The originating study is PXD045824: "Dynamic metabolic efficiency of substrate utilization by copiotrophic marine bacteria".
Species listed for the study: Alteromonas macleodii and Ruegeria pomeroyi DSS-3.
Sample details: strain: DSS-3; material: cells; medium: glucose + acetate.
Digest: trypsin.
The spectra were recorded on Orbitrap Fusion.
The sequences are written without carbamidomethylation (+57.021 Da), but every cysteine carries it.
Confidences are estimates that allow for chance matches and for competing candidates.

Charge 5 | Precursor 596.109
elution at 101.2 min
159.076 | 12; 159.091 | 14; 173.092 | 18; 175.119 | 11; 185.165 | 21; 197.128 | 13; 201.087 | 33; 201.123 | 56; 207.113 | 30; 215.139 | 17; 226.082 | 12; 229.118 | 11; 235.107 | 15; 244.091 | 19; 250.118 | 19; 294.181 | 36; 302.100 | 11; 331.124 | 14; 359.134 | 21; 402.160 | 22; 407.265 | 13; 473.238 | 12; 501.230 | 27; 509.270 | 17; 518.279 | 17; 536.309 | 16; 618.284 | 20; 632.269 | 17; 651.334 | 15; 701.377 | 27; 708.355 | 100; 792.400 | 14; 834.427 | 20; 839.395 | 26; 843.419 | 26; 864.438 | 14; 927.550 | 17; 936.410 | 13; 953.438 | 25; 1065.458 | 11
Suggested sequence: QVAMHIAAVNPAALSEAEMDPVVVEKEK (prob. 0.60)
Measured neutral mass: 2975.509 Da
Interpreted peaks:
| m/z | ion |
|---|---|
| 509.270 | b10-18(2+) |
| 518.279 | b10(2+) |
| 843.419 | y15-17(2+) |
| 927.550 | y8 |
Probable second peptide in the scan: ASQDVMAENMGDELFK, 3+, precursor 595.60. Ions: b2 159.076, y2 294.181, b4 402.160, y3 407.265, b5 501.230, y4 536.309, b6 632.269, y5 651.334, y6 708.355, y7 839.395, y8 953.438